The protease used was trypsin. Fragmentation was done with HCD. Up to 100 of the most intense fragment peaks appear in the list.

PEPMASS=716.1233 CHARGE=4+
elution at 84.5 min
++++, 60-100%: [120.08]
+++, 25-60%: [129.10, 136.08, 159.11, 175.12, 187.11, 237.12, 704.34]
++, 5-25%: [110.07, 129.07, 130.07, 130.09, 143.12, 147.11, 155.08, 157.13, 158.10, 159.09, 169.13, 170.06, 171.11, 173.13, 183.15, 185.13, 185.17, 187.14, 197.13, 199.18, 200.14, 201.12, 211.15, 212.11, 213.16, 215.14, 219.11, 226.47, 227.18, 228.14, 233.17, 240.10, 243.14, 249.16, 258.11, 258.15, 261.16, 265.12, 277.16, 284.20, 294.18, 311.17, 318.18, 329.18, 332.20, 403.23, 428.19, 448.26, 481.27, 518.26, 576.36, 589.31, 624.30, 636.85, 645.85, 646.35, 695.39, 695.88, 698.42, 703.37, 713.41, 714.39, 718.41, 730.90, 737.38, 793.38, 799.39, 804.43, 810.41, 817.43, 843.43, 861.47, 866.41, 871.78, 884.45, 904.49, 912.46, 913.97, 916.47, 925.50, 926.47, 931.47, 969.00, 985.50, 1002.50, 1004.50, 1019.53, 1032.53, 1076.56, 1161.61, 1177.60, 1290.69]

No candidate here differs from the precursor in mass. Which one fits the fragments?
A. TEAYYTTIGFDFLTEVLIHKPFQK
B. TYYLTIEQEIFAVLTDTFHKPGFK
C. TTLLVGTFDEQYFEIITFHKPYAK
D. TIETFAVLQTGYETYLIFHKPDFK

B, sequence TYYLTIEQEIFAVLTDTFHKPGFK. The b and y ions that match come to 1 for A, 18 for B, 1 for C and 4 for D.

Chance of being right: 99%
Annotation:
y1	147.11
y2	294.18
y4	448.26
y5	576.36
y6	713.41
y8++	481.27
y9	1076.56
y10	1177.60
y10++	589.31
y11	1290.69
y11++	645.85
y12++	695.39
y13++	730.90
y14++	804.43
y16++	925.50
b2	265.12
b3	428.19
b7	884.45
y1-H2O	129.10
y1-NH3	130.09
y2-NH3	277.16
y11-H2O++	636.85
b5-H2O	624.30
b6-H2O	737.38
a2	237.12
int(AVL)	284.20
int(FAV)	318.18
int(IFA)	332.20
imm H	110.07
imm F	120.08
imm Y	136.08
y11++ isotope	646.35
y12++ isotope	695.88